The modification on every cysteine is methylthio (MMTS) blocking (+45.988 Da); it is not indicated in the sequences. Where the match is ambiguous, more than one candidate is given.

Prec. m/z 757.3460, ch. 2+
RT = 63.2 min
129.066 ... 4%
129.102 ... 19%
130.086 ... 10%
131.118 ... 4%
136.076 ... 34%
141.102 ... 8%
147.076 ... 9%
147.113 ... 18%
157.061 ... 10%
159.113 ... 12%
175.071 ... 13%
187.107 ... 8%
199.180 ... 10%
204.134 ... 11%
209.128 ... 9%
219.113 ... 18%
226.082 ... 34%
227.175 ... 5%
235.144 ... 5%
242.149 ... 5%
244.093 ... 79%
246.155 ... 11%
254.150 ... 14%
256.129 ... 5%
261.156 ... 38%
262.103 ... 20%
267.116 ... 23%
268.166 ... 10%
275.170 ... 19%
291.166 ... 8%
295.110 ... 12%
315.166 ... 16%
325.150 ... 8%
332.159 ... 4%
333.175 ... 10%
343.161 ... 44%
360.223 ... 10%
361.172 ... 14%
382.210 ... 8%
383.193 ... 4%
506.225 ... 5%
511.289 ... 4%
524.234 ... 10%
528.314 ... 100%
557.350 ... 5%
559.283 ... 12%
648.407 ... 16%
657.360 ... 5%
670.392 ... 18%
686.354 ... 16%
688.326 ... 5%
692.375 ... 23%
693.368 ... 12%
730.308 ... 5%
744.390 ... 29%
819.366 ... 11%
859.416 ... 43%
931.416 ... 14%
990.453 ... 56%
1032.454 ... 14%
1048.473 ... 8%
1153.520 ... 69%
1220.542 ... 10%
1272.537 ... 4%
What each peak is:
m/z 147.113: y(1) +K
m/z 261.156: y(2) +N
m/z 360.223: y(3) +V
m/z 528.314: y(5) +PA
m/z 657.360: y(6) +E
m/z 744.390: y(7) +S
m/z 859.416: y(8) +D
m/z 990.453: y(9) +M
m/z 1153.520: y(10) +Y
m/z 175.071: b(2) +SS
m/z 262.103: b(3) +S
m/z 361.172: b(4) +V
m/z 524.234: b(5) +Y
m/z 129.102: y(1)-H2O
m/z 130.086: y(1)-NH3
m/z 511.289: y(5)-NH3
m/z 157.061: b(2)-H2O
m/z 244.093: b(3)-H2O
m/z 343.161: b(4)-H2O
m/z 506.225: b(5)-H2O
m/z 147.076: a(2)
m/z 333.175: a(4)
m/z 159.113: internal SV-CO
m/z 187.107: internal SV
m/z 267.116: internal YM-CO
m/z 268.166: internal PAV
m/z 295.110: internal YM
m/z 382.210: internal PAVN
m/z 136.076: imm. Y
Best match: SSSVYMDSEPAVNK
Conf.: 99%
Mods: none | Chemical formula: C63H100N16O25S | Error: +0.5 ppm | Intensity explained: 66% | Source protein: Axial budding pattern protein 2 (AXL2, P38928) | Protein positions: 651-664 | Protein's organism: Saccharomyces cerevisiae | Measured neutral mass: 1512.677 Da | Stretches of unproven order: P10-A11

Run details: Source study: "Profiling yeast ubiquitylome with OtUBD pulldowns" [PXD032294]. Origin (species): Saccharomyces cerevisiae. Sample details: material: whole cell lysate, affinity pulldown eluate; medium: YPD; time: mid-exponential phase. The proteins underwent trypsin digestion. Instrument = Q Exactive.